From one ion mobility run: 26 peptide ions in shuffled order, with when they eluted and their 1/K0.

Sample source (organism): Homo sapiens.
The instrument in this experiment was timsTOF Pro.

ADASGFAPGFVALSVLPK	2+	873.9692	94.0	1.097
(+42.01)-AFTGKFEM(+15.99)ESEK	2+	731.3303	45.9	1.058
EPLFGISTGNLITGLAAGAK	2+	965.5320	94.8	1.175
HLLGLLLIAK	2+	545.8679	73.4	0.887
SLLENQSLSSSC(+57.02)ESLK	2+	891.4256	50.9	1.089
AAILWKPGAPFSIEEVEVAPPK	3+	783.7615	83.5	0.929
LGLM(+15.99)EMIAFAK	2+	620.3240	78.3	0.955
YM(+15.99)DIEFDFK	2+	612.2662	62.5	0.920
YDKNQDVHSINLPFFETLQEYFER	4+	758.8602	103.1	0.906
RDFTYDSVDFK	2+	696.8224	46.8	0.989
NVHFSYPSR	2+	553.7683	31.1	0.886
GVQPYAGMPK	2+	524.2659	34.4	0.859
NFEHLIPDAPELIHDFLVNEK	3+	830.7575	99.8	1.043
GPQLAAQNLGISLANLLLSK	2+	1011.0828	105.5	1.200
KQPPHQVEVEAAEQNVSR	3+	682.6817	27.6	0.877
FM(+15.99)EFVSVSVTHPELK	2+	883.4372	60.5	1.162
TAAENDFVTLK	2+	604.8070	45.8	0.930
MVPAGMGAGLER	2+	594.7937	43.7	0.905
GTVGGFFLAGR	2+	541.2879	61.0	0.879
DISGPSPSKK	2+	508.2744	11.6	0.824
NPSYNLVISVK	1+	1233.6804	56.5	1.326
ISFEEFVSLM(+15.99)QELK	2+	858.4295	91.8	1.084
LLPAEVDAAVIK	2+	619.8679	62.7	1.002
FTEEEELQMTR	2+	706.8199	45.0	0.959
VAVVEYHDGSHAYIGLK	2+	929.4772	45.5	1.219
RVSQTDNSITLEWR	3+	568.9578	47.7	0.810